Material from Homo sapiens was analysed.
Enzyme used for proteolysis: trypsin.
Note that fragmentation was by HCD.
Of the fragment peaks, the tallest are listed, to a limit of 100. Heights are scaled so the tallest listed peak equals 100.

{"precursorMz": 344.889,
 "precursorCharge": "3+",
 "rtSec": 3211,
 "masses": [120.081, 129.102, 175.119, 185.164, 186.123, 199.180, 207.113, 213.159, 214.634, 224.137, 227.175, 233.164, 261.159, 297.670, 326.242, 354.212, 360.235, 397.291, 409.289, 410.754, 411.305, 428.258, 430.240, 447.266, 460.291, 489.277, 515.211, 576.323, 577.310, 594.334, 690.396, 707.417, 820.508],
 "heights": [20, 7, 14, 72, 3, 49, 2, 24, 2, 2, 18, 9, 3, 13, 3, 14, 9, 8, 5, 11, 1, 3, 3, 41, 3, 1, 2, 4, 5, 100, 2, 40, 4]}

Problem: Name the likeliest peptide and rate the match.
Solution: LVLLFSGKR (99%)

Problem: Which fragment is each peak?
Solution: 175.119 y1 +R | 360.235 y3 +GK | 447.266 y4 +S | 224.137 y4 2+ | 594.334 y5 +F | 297.670 y5 2+ | 707.417 y6 +L | 354.212 y6 2+ | 820.508 y7 +L | 410.754 y7 2+ | 460.291 y8 2+ +V | 213.159 b2 +LV | 326.242 b3 +L | 430.240 y4-NH3 | 576.323 y5-H2O | 577.310 y5-NH3 | 690.396 y6-NH3 | 185.164 a2 | 186.123 int GK | 199.180 int LL-CO | 227.175 int LL | 233.164 int LF-CO | 261.159 int LF | 120.081 imm. F

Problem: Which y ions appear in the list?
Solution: y1, y3, y4, y5, y6, y7 and y8.

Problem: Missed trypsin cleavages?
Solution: Uncut after K8; total 1.

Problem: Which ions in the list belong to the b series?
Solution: b2 and b3.